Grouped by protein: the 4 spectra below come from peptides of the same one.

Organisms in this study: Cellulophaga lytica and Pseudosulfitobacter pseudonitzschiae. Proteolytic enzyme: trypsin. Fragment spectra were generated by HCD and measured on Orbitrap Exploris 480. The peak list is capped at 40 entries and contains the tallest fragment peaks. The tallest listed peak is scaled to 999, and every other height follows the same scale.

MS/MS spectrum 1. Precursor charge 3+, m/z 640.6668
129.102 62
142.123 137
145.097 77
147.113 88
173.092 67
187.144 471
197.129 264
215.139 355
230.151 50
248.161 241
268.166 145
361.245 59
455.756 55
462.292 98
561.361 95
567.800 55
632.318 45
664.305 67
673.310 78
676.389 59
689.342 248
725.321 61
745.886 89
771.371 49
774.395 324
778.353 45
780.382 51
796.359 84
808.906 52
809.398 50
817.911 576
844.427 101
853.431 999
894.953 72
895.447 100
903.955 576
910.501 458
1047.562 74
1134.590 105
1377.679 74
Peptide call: ITASGINESHPHDVTITK
ID confidence: confident
Alternatives: none
What each peak is:
147.113: y1
248.161: y2
361.245: y3
462.292: y4
561.361: y5
676.389: y6
910.501: y8
455.756: y8++
1047.562: y9
1134.590: y10
567.800: y10++
632.318: y11++
1377.679: y12
689.342: y12++
745.886: y13++
774.395: y14++
817.911: y15++
853.431: y16++
903.955: y17++
215.139: b2
780.382: b15++
129.102: y1-H2O
230.151: y2-H2O
808.906: y15-H2O++
809.398: y15-NH3++
844.427: y16-H2O++
894.953: y17-H2O++
895.447: y17-NH3++
197.129: b2-H2O
268.166: b3-H2O
771.371: b15-H2O++
187.144: a2
145.097: int(TA-CO)
173.092: int(TA)

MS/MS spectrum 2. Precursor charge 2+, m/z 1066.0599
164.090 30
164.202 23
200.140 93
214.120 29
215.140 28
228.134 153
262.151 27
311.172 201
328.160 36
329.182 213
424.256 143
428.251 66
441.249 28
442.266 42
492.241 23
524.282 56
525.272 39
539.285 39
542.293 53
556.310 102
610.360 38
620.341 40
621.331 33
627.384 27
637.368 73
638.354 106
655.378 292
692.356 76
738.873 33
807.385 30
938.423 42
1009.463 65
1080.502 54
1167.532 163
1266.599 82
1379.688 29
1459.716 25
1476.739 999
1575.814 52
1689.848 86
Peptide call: NITINVPIVSAAMDTVTESR
ID confidence: confident
Alternatives: none
What each peak is:
262.151: y2
492.241: y4
692.356: y6
807.385: y7
938.423: y8
1009.463: y9
1080.502: y10
1167.532: y11
1266.599: y12
1379.688: y13
1476.739: y14
738.873: y14++
1575.814: y15
1689.848: y16
228.134: b2
329.182: b3
442.266: b4
556.310: b5
655.378: b6
1459.716: y14-NH3
311.172: b3-H2O
424.256: b4-H2O
539.285: b5-NH3
637.368: b6-H2O
638.354: b6-NH3
200.140: a2
627.384: a6
214.120: int(NV)
215.140: int(IT)
428.251: int(TINV)

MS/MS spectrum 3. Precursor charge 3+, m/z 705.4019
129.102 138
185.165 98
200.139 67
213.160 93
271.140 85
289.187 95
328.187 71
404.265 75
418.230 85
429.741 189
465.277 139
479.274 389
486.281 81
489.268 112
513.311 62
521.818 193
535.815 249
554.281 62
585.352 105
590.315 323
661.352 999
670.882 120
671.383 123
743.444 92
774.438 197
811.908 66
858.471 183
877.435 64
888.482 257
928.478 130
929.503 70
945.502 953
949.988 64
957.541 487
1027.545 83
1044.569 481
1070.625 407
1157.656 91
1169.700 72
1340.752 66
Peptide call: KKFPELDVIVGNIATAEAAK
ID confidence: confident
Alternatives: none
What each peak is:
289.187: y3
418.230: y4
489.268: y5
590.315: y6
661.352: y7
774.438: y8
888.482: y9
945.502: y10
1044.569: y11
1157.656: y12
929.503: y18++
129.102: b2++
404.265: b3
743.444: b6
858.471: b7
429.741: b7++
957.541: b8
479.274: b8++
1070.625: b9
535.815: b9++
1169.700: b10
585.352: b10++
1340.752: b12
670.882: b12++
200.139: y2-H2O
928.478: y10-NH3
1027.545: y11-NH3
185.165: int(VI-CO)
213.160: int(VI)
271.140: int(VGN)
328.187: int(LDV)
554.281: int(PELDV)
671.383: b12++ iso1

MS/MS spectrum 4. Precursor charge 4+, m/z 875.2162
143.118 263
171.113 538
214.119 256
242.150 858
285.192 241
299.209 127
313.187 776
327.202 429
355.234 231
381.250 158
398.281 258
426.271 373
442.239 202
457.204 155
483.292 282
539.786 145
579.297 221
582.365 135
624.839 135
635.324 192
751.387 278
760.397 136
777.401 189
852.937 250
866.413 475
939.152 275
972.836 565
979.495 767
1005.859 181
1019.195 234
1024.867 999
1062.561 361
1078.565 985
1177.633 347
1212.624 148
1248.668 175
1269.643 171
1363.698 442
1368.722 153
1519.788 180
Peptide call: VAAALGVTGDAVERAEALVNAGVDAVVIDTAHGHTK
ID confidence: confident
Alternatives: none
What each peak is:
442.239: y4
579.297: y5
751.387: y7
866.413: y8
979.495: y9
1078.565: y10
539.786: y10++
1177.633: y11
1248.668: y12
624.839: y12++
1363.698: y13
1519.788: y15
760.397: y15++
852.937: y17++
939.152: y28+++
972.836: y29+++
1005.859: y30+++
1024.867: y31+++
1062.561: y32+++
171.113: b2
242.150: b3
313.187: b4
426.271: b5
483.292: b6
582.365: b7
143.118: a2
285.192: a4
214.119: int(VN)
327.202: int(LVN)

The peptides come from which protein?
Inosine-5'-monophosphate dehydrogenase (guaB, F0RFY9, Cellulophaga lytica).

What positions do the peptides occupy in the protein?
NITINVPIVSAAMDTVTESR (41-60), VAAALGVTGDAVERAEALVNAGVDAVVIDTAHGHTK (223-258), KKFPELDVIVGNIATAEAAK (269-288), ITASGINESHPHDVTITK (466-483).

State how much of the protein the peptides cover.
They account for 94 of the protein's 490 residues (19%).